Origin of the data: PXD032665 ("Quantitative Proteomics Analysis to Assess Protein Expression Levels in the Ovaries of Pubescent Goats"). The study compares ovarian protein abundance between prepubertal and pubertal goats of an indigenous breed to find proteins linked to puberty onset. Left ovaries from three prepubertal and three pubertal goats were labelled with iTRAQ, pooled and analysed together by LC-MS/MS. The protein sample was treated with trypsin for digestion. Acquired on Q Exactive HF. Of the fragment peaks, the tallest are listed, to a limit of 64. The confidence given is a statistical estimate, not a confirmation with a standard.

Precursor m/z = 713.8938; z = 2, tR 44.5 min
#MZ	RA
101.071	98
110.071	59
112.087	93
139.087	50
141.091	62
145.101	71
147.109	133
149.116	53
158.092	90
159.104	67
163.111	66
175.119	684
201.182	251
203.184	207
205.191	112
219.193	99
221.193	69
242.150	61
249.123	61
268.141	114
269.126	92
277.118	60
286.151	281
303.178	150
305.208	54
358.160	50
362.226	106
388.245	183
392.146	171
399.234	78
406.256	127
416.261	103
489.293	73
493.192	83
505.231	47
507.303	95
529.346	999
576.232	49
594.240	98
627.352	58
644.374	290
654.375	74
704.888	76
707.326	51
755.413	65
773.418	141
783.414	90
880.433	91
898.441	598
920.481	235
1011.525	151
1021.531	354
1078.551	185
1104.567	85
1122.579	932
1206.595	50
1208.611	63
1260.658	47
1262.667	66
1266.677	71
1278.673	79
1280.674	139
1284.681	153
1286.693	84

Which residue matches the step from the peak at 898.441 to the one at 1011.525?
Spacing 113.084 -> leucine or isoleucine (L/I), residue mass 113.084.

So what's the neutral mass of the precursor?
(m/z − 1.00728) × 2 = 1425.773 Da.

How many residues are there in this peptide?
Peptide length = 9 residues.

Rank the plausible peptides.
- [iTRAQ8plex]-TTFEDLIQR	very high

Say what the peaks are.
{"y4": 529.35, "y1": 175.12, "b5": 898.44, "y8": 1021.53, "y5": 644.37, "y2-NH3": 286.15, "y7": 920.48, "internal-FED": 392.15, "b6": 1011.53, "y2": 303.18, "y6": 773.42, "b1": 406.26, "y3": 416.26, "imm(Q)": 101.07, "b2": 507.30, "imm(R-NH3)": 112.09, "b5-H2O": 880.43, "b4": 783.41, "y1-NH3": 158.09, "internal-TFED": 493.19, "y3-NH3": 399.23, "precursor-H2O++": 704.89, "b3": 654.38, "b2-H2O": 489.29, "y6-H2O": 755.41, "internal-IQ": 242.15, "internal-TF": 249.12, "internal-FE": 277.12, "y5-NH3": 627.35, "internal-EDL": 358.16, "internal-FEDL": 505.23}

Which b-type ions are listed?
b1, b2, b3, b4, b5 and b6.